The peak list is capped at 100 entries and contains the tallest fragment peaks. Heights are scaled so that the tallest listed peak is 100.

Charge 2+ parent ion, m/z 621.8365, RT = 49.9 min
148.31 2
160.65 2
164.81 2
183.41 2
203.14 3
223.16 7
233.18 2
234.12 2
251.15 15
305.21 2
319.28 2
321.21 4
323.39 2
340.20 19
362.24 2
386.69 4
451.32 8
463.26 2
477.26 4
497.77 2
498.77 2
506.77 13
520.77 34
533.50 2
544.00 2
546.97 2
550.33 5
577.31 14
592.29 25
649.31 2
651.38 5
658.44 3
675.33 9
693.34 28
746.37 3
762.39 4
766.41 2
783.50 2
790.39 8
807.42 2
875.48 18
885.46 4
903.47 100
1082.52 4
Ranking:
1. [TMTpro]-GDDTPLHLA	99%
Theoretical neutral mass: 1241.6577 Da | Precursor mass error: +0.6 ppm | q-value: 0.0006 | Protein: Scaffold protein ILK (Ilk, O55222) | Organism: Mus musculus | Peptide ends: one end was not made by the enzyme | Residues the ladder does not order: none
Fragment matches: 203.14 [y2+] | 223.16 [int LH-CO] | 251.15 [int LH] | 305.21 [intact tag] | 340.20 [y3+] | 362.24 [b1+] | 477.26 [b2+] | 520.77 [b7++] | 550.33 [y5+] | 577.31 [b8++] | 592.29 [b3+] | 651.38 [y6+] | 675.33 [b4-H2O+] | 693.34 [b4+] | 762.39 [a5+] | 766.41 [y7+] | 790.39 [b5+] | 875.48 [a6+] | 885.46 [b6-H2O+] | 903.47 [b6+]

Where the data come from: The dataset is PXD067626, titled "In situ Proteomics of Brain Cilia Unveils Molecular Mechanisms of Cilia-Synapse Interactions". Sample origin: Mus musculus. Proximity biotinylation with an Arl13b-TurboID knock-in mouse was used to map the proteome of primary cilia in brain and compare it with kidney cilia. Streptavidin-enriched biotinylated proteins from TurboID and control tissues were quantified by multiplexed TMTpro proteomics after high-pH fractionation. Conditions of this sample: extract: streptavidin-enriched biotinylated proteins; fraction: fraction 2. Digestion protease: trypsin. Fragmentation was carried out by HCD.